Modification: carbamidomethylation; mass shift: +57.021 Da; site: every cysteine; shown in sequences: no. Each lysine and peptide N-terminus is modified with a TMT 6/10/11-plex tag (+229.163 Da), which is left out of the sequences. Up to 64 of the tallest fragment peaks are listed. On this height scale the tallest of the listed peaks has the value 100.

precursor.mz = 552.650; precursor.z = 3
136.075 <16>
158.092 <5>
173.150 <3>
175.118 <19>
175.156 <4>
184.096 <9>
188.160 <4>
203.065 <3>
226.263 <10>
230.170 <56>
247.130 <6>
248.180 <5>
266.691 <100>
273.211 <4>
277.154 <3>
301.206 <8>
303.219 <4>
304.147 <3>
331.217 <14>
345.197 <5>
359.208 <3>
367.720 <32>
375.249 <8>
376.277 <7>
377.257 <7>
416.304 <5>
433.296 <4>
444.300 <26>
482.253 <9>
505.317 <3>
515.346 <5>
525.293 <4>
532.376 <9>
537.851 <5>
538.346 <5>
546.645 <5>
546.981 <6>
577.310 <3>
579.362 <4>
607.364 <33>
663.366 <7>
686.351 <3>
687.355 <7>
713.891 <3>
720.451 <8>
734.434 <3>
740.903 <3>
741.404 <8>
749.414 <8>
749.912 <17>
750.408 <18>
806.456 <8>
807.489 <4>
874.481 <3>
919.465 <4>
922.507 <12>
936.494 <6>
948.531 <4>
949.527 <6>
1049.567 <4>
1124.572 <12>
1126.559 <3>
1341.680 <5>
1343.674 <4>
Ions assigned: imm(Y) (136.075); y1-NH3 (158.092); y1 (175.118); SD internal (203.065); whole tag (230.170); y2^2 (266.691); LY internal (277.154); a1 (303.219); b1 (331.217); y4-NH3^2 (359.208); y4^2 (367.720); a2 (416.304); b2 (444.300); y2-NH3 (515.346); y7^2 (525.293); y2 (532.376); p-H2O^3 (546.645); p-H2O^3 isotope (546.981); b3 (607.364); y9^2 (663.366); b4 (720.451); y4 (734.434); y6-NH3 (919.465); b6 (922.507); y6 (936.494); b8 (1124.572)
ID: TLYISDSDKR
Confidence in the match: very high
Lower-ranked matches: none close
Mods: only the fixed ones
Calculated mass: 1654.9296 Da
Cleavages seen: 7 of 9
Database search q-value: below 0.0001

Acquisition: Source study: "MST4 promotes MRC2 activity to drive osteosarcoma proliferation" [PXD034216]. Species: Homo sapiens. Recorded for this sample: strain: SaOS-2; material: osteosarcoma cells; tmt mix: MST4 overexpression and empty vector control, three replicates each. Protein digestion was performed with trypsin. Instrument used: Orbitrap Fusion. Fragmentation used: HCD.